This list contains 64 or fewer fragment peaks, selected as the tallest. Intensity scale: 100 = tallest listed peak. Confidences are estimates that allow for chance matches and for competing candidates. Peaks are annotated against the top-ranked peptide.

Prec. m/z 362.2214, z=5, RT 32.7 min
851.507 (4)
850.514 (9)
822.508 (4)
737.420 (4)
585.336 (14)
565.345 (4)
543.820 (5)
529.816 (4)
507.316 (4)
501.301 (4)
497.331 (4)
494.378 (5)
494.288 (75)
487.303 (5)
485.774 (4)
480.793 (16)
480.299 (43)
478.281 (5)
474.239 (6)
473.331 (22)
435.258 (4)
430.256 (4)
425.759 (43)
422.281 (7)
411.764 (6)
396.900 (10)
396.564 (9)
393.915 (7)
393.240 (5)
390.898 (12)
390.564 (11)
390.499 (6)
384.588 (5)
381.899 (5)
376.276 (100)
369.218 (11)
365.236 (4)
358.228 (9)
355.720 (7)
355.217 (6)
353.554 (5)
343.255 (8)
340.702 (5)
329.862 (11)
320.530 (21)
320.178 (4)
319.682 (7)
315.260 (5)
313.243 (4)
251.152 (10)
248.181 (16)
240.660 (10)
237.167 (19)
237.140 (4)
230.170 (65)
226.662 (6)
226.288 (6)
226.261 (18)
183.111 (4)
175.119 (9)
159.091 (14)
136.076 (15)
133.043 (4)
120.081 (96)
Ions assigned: y1 +K(tmt) (376.276) | y2 +P (473.331) | y2^2+ (237.167) | b2 +(tmt)-RD (501.301) | b2^2+ (251.152) | b3^2+ +H (319.682) | b4 +V (737.420) | b4^2+ (369.218) | b5 +L (850.514) | b5^2+ (425.759) | b6^2+ +H (494.288) | b6^3+ (329.862) | b7^2+ +V (543.820) | b8^3+ +T (396.564) | b6-NH3^2+ (485.774) | b8-H2O^2+ (585.336) | Imm-F (120.081) | whole tag (230.170) | b8^3+ iso1 (396.900)
First choice: (tmt)-RDHVLHVTFPK(tmt) - secure
PTMs: a TMT 6/10/11-plex tag on the N-terminus and a TMT 6/10/11-plex tag on K11
Molecular formula: C78[13C]8H137N21[15N]2O19
Matched intensity: 59%
Cleavages seen: 9 of 10
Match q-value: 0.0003
Protein match: Poly(A)-specific ribonuclease PARN (PARN, O95453)
Protein's organism: Homo sapiens
Measured neutral mass: 1806.071 Da

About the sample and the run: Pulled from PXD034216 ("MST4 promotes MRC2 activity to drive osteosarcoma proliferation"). Derived from Homo sapiens. Experimental condition: strain: SaOS-2; material: osteosarcoma cells; tmt mix: MST4 overexpression and empty vector control, three replicates each. Enzyme: trypsin. How were the spectra acquired? On Orbitrap Fusion, using HCD.